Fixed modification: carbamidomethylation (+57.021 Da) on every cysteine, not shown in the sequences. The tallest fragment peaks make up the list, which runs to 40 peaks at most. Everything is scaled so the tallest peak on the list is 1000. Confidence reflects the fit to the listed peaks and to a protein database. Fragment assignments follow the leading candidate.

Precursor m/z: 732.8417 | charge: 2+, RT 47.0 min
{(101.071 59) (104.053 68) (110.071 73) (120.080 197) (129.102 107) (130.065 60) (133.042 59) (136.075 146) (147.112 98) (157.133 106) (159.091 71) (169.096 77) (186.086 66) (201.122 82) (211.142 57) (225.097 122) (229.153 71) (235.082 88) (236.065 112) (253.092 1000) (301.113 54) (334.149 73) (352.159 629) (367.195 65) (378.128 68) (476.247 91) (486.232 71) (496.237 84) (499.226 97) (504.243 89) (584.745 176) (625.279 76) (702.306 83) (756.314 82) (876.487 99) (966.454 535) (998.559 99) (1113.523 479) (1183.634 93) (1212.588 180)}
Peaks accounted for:
y1: 147.112
y3: 367.195
y4: 496.237
y5: 625.279
y6: 756.314
y8: 966.454
y9: 1113.523
y10: 1212.588
b2: 253.092
b3: 352.159
b4: 499.226
y1-H2O: 129.102
b2-H2O: 235.082
b3-H2O: 334.149
a2: 225.097
int. PL: 211.142
imm M: 104.053
imm H: 110.071
imm F: 120.080
imm Y: 136.075
Best hit: DHVFPLMEEGYK
Reliability: 99%
PTMs: none | Molecular formula: C67H97N15O20S | Calculated mass: 1463.6755 Da | Residues whose order the peaks leave open: D1-H2, P5-L6, G10-Y11

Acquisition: Sample from Actinia fragacea. Conditions of this sample: extract: SDT buffer protein extract, trypsin digest. Proteolytic enzyme: trypsin. Mass spectrometer Q Exactive HF, fragmentation HCD.